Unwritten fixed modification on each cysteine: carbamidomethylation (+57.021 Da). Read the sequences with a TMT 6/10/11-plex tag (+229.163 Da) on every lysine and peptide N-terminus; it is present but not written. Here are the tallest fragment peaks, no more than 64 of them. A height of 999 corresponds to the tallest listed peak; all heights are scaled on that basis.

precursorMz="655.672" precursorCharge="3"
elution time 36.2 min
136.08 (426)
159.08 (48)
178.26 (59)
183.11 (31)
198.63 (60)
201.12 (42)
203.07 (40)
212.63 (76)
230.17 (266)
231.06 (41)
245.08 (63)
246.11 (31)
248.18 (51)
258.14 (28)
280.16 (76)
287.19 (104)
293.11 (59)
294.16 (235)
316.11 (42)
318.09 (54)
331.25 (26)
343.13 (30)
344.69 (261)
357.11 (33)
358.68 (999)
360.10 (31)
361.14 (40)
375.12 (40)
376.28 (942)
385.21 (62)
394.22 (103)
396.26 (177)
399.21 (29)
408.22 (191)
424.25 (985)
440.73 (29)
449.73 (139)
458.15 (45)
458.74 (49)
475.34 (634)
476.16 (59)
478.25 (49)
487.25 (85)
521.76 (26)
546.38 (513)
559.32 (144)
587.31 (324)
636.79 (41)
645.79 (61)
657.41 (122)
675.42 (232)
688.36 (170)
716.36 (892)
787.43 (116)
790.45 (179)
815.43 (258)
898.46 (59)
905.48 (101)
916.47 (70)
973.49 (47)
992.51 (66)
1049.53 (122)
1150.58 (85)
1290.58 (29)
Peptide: GHYEVTGSDDEAVK, probability 0.99
PTMs: only the fixed ones | Explained intensity: 92% | Cleavages seen: 13 of 13 | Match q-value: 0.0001 | Observed mass: 1963.994 Da | Order taken from the database: none
Explained peaks: 376.28 = y_1+, 475.34 = y_2+, 546.38 = y_3+, 675.42 = y_4+, 790.45 = y_5+, 905.48 = y_6+, 992.51 = y_7+, 1049.53 = y_8+, 1150.58 = y_9+, 287.19 = b_1+, 424.25 = b_2+, 212.63 = b_2++, 587.31 = b_3+, 294.16 = b_3++, 716.36 = b_4+, 358.68 = b_4++, 815.43 = b_5+, 408.22 = b_5++, 916.47 = b_6+, 458.74 = b_6++, 973.49 = b_7+, 487.25 = b_7++, 1290.58 = b_10+, 645.79 = b_10++, 657.41 = y_4-H2O+, 399.21 = b_5-H2O++, 898.46 = b_6-H2O+, 449.73 = b_6-H2O++, 478.25 = b_7-H2O++, 521.76 = b_8-H2O++, 636.79 = b_10-H2O++, 396.26 = a_2+, 559.32 = a_3+, 688.36 = a_4+, 787.43 = a_5+, 159.08 = internal-TG, 183.11 = internal-VT-H2O, 201.12 = internal-VT, 203.07 = internal-SD, 231.06 = internal-DD, 245.08 = internal-DE, 246.11 = internal-TGS, 258.14 = internal-VTG, 293.11 = internal-YE, 316.11 = internal-DEA, 318.09 = internal-SDD, 360.10 = internal-DDE, 361.14 = internal-TGSD, 375.12 = internal-GSDD, 136.08 = imm(Y), 230.17 = intact tag

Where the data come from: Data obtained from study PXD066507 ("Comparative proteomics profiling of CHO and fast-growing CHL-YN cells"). The sample is from Cricetulus griseus. Recorded for this sample: tmt channels: CHO-K1-IgG cells, CHL-YN-IgG cells, lung tissue (triplicates); fraction: 24. Digestion protease: trypsin. Setup: Orbitrap Fusion Lumos, HCD.